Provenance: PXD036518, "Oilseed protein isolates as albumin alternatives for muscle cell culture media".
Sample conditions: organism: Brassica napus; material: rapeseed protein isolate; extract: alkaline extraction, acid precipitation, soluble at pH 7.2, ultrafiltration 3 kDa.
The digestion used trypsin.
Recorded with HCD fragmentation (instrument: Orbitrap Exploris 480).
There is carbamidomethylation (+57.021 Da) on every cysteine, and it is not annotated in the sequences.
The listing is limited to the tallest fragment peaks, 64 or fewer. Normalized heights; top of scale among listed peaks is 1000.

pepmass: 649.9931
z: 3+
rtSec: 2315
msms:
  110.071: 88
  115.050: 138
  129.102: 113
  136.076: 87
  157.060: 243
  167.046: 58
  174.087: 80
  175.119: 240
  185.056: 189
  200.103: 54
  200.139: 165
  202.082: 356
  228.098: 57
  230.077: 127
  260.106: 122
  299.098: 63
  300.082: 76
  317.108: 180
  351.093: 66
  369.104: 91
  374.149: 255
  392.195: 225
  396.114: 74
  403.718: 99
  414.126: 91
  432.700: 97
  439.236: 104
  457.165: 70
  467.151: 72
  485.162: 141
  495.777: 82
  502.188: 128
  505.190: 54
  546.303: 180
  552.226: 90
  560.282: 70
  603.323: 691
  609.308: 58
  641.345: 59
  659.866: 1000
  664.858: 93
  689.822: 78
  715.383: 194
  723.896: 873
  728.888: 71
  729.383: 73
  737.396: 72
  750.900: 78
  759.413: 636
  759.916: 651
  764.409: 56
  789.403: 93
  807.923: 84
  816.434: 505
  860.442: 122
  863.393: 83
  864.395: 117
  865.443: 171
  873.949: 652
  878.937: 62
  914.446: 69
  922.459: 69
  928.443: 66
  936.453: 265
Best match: SNDNAQINTLAGRTSVMR [99%]
Calculated monoisotopic mass: 1946.9592 Da; Mass error: -0.9 ppm; Share of listed intensity explained: 70%; Bond coverage: 11 of 17
Annotated peaks: {"y1": 175.119, "y7 2+": 403.718, "y8 2+": 439.236, "y9 2+": 495.777, "y10 2+": 546.303, "y11 2+": 603.323, "y12 2+": 659.866, "y13 2+": 723.896, "y14 2+": 759.413, "y15 2+": 816.434, "y16 2+": 873.949, "b2": 202.082, "b3": 317.108, "b5": 502.188, "y7-NH3": 789.403, "y8-NH3": 860.442, "y13-NH3 2+": 715.383, "y14-NH3 2+": 750.900, "y15-NH3 2+": 807.923, "y16-NH3 2+": 865.443, "y17-NH3 2+": 922.459, "b2-NH3": 185.056, "b3-H2O": 299.098, "b3-NH3": 300.082, "b4-NH3": 414.126, "b5-NH3": 485.162, "a2": 174.087, "internal AQ": 200.103, "internal ND": 230.077, "y14 2+ isotope": 759.916}